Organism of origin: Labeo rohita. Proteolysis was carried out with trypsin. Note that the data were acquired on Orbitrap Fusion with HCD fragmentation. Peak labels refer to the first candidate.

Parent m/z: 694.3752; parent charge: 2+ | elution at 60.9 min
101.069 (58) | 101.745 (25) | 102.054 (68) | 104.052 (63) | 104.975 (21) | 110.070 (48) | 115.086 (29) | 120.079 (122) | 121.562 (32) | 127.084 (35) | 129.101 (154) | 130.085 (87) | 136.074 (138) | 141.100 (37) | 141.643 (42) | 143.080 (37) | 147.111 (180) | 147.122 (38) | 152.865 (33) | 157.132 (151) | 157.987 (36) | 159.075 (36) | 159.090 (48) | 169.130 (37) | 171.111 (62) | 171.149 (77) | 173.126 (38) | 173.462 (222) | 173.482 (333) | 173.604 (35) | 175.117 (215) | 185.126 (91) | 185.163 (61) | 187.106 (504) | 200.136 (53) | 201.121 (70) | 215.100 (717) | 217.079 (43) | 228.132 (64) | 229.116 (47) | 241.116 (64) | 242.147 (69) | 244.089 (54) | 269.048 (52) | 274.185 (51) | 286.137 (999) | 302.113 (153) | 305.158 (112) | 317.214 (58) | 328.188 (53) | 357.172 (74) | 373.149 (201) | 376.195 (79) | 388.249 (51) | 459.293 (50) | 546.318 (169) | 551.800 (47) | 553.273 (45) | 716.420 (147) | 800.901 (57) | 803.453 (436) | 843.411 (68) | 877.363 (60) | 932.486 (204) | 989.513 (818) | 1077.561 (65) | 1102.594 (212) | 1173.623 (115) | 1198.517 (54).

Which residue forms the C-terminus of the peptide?
K, that is, lysine.

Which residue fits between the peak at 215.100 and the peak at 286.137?
The gap equals 71.037 and corresponds to alanine (A), which has a residue mass of 71.037.

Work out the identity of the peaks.
147.111 y1 +K | 317.214 y3 +AV | 388.249 y4 +A | 546.318 y6 +SA | 716.420 y8 +GI | 803.453 y9 +S | 932.486 y10 +E | 989.513 y11 +G | 1102.594 y12 +L | 551.800 y12++ | 1173.623 y13 +A | 215.100 b2 +DV | 286.137 b3 +A | 129.101 y1-H2O | 130.085 y1-NH3 | 187.106 a2 | 115.086 int. AA-CO | 143.080 int. AA | 157.132 int. AL-CO | 159.075 int. SA | 171.111 int. VA | 173.126 int. IS-CO | 185.126 int. AL | 201.121 int. IS | 217.079 int. ES | 242.147 int. ALG | 102.054 immonium E

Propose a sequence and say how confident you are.
DVALGESGISAAAVK (0.99)